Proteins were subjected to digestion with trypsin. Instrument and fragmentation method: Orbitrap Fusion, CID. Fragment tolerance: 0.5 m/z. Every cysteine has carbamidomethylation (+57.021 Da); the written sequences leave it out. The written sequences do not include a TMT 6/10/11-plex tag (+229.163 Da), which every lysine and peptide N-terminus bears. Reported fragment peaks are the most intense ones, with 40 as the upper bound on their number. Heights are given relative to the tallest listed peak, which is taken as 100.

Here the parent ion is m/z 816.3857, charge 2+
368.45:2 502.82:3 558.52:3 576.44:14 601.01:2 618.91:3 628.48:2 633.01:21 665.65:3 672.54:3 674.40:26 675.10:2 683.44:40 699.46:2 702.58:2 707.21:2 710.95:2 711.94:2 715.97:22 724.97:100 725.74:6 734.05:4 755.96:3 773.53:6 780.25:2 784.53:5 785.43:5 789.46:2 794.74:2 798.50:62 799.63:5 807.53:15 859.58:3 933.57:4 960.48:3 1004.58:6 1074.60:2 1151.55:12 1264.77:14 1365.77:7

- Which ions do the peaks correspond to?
  y3 +TTF = 368.45 | y5 +M(+15.99)L = 628.48 | y6 +A = 699.46 | y7 +C = 859.58 | y8 +T = 960.48 | y9 +N = 1074.60 | b3 +EAQ = 558.52 | b4 +N = 672.54 | b5 +T = 773.53 | b6 +C = 933.57 | b7 +A = 1004.58 | b8 +M(+15.99) = 1151.55 | b9 +L = 1264.77 | b10 +T = 1365.77 | prec-H2O++ = 807.53

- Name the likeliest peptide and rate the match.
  {"EAQNTCAM(+15.99)LTTF": "secure, 99%"}

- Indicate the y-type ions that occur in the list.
  y3, y5, y6, y7, y8 and y9.

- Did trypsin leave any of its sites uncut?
  No site was missed.